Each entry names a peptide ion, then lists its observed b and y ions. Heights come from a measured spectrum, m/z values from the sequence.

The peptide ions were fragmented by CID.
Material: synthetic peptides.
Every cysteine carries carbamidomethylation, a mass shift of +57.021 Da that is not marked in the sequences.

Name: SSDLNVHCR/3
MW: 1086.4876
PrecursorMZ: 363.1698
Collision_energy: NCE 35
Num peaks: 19
168.078 1 y2++
175.071 11 b2
175.119 11 y1
236.608 1 y3++
286.142 1 y4++
290.098 1 b3
335.150 3 y2
343.164 5 y5++
377.180 1 b7++
399.706 10 y6++
403.182 1 b4
457.195 100 b8++
457.219 100 y7++
472.209 3 y3
500.735 21 y8++
571.277 1 y4
616.294 1 b6
685.320 1 y5
798.404 1 y6

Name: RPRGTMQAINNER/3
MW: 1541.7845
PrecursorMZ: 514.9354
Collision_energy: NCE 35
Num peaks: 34
175.119 30 y1
209.606 2 y3++
234.146 3 b4++
254.161 6 b2
266.627 1 y4++
284.669 4 b5++
304.162 7 y2
323.169 6 y5++
350.190 8 b6++
358.688 4 y6++
410.262 3 b3
414.219 22 b7++
418.204 11 y3
449.737 25 b8++
467.284 6 b4
506.279 54 b9++
532.247 37 y4
538.761 1 y9++
563.301 17 b10++
567.272 3 y10++
568.331 3 b5
620.322 38 b11++
645.323 31 y11++
645.331 31 y5
684.844 100 b12++
693.849 57 y12++
699.372 15 b6
716.369 29 y6
827.430 5 b7
844.427 7 y7
898.468 1 b8
975.468 2 y8
1076.515 1 y9
1133.537 4 y10

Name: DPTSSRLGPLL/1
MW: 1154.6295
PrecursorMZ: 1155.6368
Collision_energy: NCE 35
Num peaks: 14
342.239 1 y3
399.260 1 y4
488.199 1 b5
512.344 1 y5
644.300 1 b6
668.445 1 y6
755.477 1 y7
757.384 1 b7
814.405 1 b8
842.509 1 y8
911.458 1 b9
943.557 2 y9
1024.542 1 b10
1040.610 100 y10

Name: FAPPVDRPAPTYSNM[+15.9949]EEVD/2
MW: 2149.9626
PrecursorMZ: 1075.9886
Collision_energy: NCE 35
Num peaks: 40
316.166 1 b3
362.156 1 y3
413.218 1 b4
476.256 1 b9++
491.198 1 y4
512.287 3 b5
524.782 1 b10++
575.306 1 b11++
627.314 10 b6
638.234 2 y5
656.838 1 b12++
700.354 1 b13++
752.277 5 y6
757.375 1 b14++
762.835 1 y13++
783.415 30 b7
820.349 1 y14++
830.893 5 b15++
839.309 14 y7
880.468 2 b8
951.505 100 b9
1002.372 23 y8
1002.454 23 y18++
1048.557 2 b10
1103.420 1 y9
1149.605 18 b11
1200.473 59 y10
1271.510 3 y11
1312.668 39 b12
1368.562 29 y12
1399.700 15 b13
1513.743 9 b14
1524.663 45 y13
1639.690 10 y14
1660.779 7 b15
1738.759 1 y15
1789.821 2 b16
1835.812 10 y16
1918.864 1 b17
1932.864 2 y17